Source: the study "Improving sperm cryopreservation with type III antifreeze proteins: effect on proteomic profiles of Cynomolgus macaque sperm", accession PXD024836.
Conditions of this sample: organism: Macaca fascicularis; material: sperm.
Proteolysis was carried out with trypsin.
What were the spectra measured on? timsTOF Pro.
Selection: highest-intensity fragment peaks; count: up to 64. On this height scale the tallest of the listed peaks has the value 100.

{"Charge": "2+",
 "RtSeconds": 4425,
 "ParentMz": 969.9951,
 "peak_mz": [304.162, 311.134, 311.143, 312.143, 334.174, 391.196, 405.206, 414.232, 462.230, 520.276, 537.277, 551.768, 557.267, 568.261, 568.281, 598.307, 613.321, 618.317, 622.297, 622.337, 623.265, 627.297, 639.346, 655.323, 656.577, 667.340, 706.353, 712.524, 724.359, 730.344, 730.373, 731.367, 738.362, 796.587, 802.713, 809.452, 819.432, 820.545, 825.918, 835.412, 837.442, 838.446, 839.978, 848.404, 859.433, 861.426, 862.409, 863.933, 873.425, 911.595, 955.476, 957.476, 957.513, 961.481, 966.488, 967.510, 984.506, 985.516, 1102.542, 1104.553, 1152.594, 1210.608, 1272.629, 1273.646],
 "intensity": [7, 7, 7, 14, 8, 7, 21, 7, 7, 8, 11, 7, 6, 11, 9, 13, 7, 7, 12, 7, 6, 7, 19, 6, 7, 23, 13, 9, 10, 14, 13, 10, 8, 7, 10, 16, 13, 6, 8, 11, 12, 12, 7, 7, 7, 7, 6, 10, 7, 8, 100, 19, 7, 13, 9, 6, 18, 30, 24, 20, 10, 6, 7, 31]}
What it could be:
  FYLSGVGLFPQPLDTER (prob. 99%)
Bonds covered: 8 of 16
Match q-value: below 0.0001
Residues whose order the peaks leave open: F1-Y2, L3-V6, P10-Q11, P12-D14, E16-R17
Peak assignments:
304.162,y2
311.134,b2
405.206,y3
551.768,y9++
639.346,a6
667.340,b6
706.353,b7-H2O
724.359,b7
730.373,y6
809.452,a8
819.432,b8-H2O
837.442,b8
838.446,b8 M+1
955.476,y8
961.481,prec-NH3++
966.488,b9-H2O
984.506,b9
1102.542,y9
1272.629,y11